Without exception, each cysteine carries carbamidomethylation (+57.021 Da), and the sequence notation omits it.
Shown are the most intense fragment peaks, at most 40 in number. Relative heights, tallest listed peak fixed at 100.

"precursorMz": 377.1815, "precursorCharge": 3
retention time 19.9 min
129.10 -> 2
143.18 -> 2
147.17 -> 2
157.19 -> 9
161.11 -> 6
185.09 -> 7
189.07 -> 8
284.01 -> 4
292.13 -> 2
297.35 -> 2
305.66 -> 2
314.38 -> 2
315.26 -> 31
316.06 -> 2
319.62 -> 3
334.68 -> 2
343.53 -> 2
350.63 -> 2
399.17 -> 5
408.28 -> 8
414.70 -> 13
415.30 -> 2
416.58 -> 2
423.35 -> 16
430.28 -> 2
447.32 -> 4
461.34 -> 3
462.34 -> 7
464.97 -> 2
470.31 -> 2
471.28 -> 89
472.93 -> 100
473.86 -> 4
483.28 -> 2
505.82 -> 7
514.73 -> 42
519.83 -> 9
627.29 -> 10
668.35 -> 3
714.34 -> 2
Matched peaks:
- 147.17: y1 +K
- 315.26: y3 +PA
- 430.28: y4 +D
- 668.35: y6 +TH
- 414.70: y7 2+ +C
- 471.28: y8 2+ +L
- 514.73: y9 2+ +S
- 189.07: b2 +TS
- 350.63: b6 2+
- 408.28: b7 2+ +D
- 161.11: a2
Best candidate: TSLCTHDPAK
Confidence in the match: 0.99
Mods: only the fixed ones | Molecular formula: C46H76N14O17S | Calculated monoisotopic mass: 1128.5234 Da | Error: -0.6 ppm | Explained intensity: 49% | Bonds covered: 7 of 9 | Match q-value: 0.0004 | Stretches of unproven order: T5-H6, P8-A9

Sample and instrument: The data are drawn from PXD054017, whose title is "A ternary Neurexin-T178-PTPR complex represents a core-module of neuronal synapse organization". The study covers Mus musculus and Rattus norvegicus. Sample details: material: brain membrane fraction; treatment: affinity purification with anti-NXPH3; method: Orbitrap Elite, CID top10. Cleaved with trypsin. Fragmentation = CID. Fragment masses are of low resolution, good to about 0.5 m/z.